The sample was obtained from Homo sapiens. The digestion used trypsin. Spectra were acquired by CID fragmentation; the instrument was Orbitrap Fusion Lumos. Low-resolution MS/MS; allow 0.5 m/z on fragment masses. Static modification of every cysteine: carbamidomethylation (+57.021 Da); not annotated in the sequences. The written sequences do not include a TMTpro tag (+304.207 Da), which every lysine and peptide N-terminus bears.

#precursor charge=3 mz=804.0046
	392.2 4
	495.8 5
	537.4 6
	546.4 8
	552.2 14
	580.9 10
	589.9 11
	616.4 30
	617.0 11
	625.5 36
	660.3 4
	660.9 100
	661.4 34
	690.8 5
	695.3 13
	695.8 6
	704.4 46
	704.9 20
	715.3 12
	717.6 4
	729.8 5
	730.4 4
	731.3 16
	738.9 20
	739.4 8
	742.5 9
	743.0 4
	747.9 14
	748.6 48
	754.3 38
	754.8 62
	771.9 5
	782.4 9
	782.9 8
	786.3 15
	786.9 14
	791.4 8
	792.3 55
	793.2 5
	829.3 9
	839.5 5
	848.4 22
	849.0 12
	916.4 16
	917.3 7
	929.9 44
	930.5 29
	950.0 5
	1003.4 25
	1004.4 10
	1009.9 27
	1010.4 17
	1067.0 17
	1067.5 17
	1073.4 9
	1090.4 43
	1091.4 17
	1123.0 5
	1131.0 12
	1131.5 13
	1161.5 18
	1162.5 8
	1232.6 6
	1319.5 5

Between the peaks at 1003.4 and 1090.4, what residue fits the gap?
Gap of 87.0 observed, consistent with residue mass 87.0 for serine (S).

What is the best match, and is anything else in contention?
1. QHMDSSTSAASSSNYCNQM - 95%

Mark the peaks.
y3+ 392.2
b6++ 495.8
b7++ 546.4
y4+ 552.2
b8++ 589.9
b9-H2O++ 616.4
b9++ 625.5
b10++ 660.9
b11-H2O++ 695.3
b11++ 704.4
y5+ 715.3
b12-H2O++ 738.9
b12++ 747.9
b13-H2O++ 782.4
b13++ 791.4
y6+ 829.3
b14-H2O++ 839.5
b14++ 848.4
y7+ 916.4
y7+ iso1 917.3
b15++ 929.9
y8+ 1003.4
y8+ iso1 1004.4
b16++ 1009.9
b17++ 1067.0
y9+ 1090.4
y9+ iso1 1091.4
b18++ 1131.5
y10+ 1161.5
y10+ iso1 1162.5
y12+ 1319.5

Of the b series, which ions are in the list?
b6, b7, b8, b9, b10, b11, b12, b13, b14, b15, b16, b17 and b18.

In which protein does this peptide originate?
Ribonuclease pancreatic (RNASE1, P61823, Bos taurus), residues 37 to 55.